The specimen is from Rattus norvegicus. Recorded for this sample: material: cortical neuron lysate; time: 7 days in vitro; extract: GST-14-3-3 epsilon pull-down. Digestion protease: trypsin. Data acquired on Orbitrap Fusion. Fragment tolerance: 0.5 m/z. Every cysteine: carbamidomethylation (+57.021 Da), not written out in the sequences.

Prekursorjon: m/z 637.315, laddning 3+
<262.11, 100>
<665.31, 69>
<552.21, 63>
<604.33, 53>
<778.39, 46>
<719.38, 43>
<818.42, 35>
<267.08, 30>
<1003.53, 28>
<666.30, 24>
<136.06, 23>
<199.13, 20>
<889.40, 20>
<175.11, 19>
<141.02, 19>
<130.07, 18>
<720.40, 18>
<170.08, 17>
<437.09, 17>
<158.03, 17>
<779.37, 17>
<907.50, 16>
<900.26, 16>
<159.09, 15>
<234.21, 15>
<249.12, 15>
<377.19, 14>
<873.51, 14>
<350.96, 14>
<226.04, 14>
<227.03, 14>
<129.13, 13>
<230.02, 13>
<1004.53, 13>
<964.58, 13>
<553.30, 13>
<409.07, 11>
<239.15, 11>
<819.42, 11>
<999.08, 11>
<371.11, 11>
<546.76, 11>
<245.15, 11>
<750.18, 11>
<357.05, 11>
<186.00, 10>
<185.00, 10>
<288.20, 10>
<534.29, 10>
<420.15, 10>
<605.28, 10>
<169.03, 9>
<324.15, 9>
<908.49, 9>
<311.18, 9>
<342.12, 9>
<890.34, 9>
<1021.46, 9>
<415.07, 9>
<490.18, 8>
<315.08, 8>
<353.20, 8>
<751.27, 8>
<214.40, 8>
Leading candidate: HEGLDIIENAVDNLDSR
Est. probability: 0.99
PTMs: none
Chemical formula: C79H128N24O31
Monoisotopic mass: 1908.9177 Da
Cleavages seen: 14 of 16
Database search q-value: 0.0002
Precursor neutral mass: 1908.923 Da
Stretches of unproven order: H1-E2, L4-D5
Ion assignments: y1 175.11, y2 262.11, y3 377.19, y4 490.18, y5 604.33, y6 719.38, y7 818.42, y8 889.40, y9 1003.53, b2 267.08, b3 324.15, b5 552.21, b6 665.31, b7 778.39, b8 907.50, b9 1021.46, b10^2 546.76, y2-17 245.15, b2-18 249.12, a2 239.15, b5 iso1 553.30, y5 iso1 605.28, b6 iso1 666.30, y6 iso1 720.40, b7 iso1 779.37, y7 iso1 819.42, y8 iso1 890.34, b8 iso1 908.49, y9 iso1 1004.53